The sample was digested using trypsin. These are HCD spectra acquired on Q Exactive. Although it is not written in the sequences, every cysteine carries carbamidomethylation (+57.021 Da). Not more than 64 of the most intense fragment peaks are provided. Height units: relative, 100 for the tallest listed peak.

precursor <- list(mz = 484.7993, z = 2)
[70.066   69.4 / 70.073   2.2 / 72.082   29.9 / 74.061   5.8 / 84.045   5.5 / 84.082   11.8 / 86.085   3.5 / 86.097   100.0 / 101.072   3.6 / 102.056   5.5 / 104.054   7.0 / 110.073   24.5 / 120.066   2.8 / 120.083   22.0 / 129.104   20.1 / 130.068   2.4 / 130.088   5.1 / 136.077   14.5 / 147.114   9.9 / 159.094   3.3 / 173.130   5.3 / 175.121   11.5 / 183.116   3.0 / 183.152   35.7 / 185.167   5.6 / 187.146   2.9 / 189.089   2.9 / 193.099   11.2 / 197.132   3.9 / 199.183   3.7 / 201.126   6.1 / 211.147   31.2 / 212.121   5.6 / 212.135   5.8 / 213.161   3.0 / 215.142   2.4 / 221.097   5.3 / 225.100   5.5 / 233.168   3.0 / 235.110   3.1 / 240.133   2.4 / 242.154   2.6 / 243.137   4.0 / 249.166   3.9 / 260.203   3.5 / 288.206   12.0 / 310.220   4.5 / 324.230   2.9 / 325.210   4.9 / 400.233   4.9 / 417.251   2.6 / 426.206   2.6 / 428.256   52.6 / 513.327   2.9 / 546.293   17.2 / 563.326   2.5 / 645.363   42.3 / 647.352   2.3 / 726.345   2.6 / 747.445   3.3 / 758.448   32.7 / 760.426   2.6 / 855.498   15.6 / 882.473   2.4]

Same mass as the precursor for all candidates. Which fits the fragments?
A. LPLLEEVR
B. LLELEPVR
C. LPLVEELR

The answer is LPLVEELR, option C. Matched b and y ion counts: 7 for A, 3 for B and 10 for C.

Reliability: 99%
Peak labels: 86.097 imm L/I, 70.066 imm P, 428.256 y7(2+), 645.363 y5, 183.152 a2, 758.448 y6, 211.147 b2, 72.082 imm V, 546.293 y4, 855.498 y7, 288.206 y2, 175.121 y1, 185.167 internal-LV-CO, 84.045 imm E-H2O, 102.056 imm E, 243.137 internal-EL, 213.161 internal-LV, 324.230 b3, 417.251 y3, 215.142 internal-EL-CO